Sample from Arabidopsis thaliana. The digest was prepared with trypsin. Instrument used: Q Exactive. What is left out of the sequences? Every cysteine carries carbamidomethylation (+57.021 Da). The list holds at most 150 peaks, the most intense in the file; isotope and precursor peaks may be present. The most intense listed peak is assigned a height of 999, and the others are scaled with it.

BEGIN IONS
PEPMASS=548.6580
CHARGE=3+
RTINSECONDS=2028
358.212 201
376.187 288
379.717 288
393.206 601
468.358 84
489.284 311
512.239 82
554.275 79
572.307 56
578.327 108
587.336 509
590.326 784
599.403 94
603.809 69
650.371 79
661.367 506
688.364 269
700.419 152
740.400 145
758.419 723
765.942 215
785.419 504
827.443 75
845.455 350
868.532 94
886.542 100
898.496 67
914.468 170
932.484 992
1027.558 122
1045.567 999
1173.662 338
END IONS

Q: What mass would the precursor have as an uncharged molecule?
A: (m/z − 1.00728) × 3 = 1642.952 Da.

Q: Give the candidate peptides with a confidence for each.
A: IMLIKLSSPATLNSR
Conf.: 0.99

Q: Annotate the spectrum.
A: b3 = 358.212, y7^2 = 379.717, internal LIKL = 468.358, y4 = 489.284, y5-H2O = 572.307, y11-H2O^2 = 578.327, y11^2 = 587.336, y5 = 590.326, b5 = 599.403, y6 = 661.367, y13^2 = 700.419, y7-H2O = 740.400, y7 = 758.419, y14^2 = 765.942, y8-H2O = 827.443, y8 = 845.455, b8-H2O = 868.532, b8 = 886.542, y9-H2O = 914.468, y9 = 932.484, y10-H2O = 1027.558, y10 = 1045.567, y11 = 1173.662

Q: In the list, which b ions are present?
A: b3, b5 and b8.

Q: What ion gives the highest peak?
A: The signal at m/z 1045.567 corresponds to y10, namely the last 10 residues (LSSPATLNSR), charge 1+.

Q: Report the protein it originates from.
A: Trypsin (P00761, Sus scrofa), residues 93 to 107.